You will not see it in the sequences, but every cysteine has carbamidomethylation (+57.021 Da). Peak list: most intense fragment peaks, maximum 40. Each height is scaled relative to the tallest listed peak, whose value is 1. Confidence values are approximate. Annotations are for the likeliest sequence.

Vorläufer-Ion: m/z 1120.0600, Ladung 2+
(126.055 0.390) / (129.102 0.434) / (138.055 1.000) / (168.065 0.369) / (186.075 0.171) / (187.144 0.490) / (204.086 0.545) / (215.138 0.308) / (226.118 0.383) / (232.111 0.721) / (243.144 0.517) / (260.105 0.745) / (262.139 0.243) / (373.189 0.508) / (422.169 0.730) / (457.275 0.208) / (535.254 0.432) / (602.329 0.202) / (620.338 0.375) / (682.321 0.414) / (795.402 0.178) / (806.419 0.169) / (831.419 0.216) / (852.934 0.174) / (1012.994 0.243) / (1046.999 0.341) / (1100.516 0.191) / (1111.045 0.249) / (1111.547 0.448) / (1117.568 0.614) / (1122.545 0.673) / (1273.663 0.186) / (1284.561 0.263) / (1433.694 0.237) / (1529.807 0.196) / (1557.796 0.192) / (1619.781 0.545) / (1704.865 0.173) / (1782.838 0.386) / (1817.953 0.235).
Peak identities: y1-H2O (129.102); a2 (187.144); b2 (215.138); int PQ (226.118); int NK (243.144); y2 (262.139); y3 (422.169); b4 (457.275); y4 (535.254); b5-H2O (602.329); b5 (620.338); y5 (682.321); y6 (795.402); b6 (806.419); b13 2+ (852.934); y15 2+ (1012.994); b16 2+ (1046.999); precursor-H2O 2+ (1111.045); precursor-NH3 2+ (1111.547); y9 (1117.568); b8 (1122.545); y10 (1273.663); y11 (1433.694); a12 (1529.807); b12 (1557.796); y12 (1619.781); b13 (1704.865); y13 (1782.838); b14 (1817.953)
Possible peptides:
* TLNKYWCRPPQIFLCDK - 99%
PTMs: only the fixed ones
Precursor error: -1.1 ppm
Intensity explained: 66%
Protein: CMRF35-like molecule 8 (CD300A, Q9UGN4)
Position in protein: 44-60
Species: Homo sapiens
Measured neutral mass: 2238.105 Da

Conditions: The sample was prepared from Homo sapiens. Sample conditions: material: urine; clinical group: healthy; extract: protein fraction (ultrafiltration retentate, digested); fraction: fraction 7-9; method: LC-MS/MS, Q Exactive. Fragmentation: HCD.